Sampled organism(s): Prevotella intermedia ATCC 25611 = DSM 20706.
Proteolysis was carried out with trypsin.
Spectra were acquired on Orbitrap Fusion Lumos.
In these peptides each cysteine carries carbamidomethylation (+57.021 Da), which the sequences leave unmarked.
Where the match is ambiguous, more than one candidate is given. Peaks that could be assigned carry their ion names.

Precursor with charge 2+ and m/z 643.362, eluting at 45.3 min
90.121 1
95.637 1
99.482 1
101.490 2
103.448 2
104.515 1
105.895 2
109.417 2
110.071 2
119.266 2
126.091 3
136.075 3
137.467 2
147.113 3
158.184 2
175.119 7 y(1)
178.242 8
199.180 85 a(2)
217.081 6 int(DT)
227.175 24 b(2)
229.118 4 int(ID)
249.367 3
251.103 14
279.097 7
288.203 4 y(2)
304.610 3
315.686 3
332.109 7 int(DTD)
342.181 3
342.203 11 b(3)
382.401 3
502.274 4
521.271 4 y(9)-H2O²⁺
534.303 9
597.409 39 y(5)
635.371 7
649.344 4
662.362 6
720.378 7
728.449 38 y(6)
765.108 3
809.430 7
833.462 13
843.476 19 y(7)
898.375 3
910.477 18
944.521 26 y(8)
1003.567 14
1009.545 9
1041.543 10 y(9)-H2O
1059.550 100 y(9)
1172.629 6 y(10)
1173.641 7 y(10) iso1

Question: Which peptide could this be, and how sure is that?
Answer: {"LIDTDMPIVIR": 0.99}

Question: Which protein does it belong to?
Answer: Succinate--CoA ligase [ADP-forming] subunit beta (sucC, A0A1P8JJ18), residues 331 to 341.

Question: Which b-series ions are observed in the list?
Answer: b2 and b3.

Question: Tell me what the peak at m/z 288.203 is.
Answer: At m/z 288.203 the ion is y(2), which denotes the last 2 residues (IR), charge 1+.

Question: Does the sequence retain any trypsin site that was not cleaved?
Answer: No missed sites.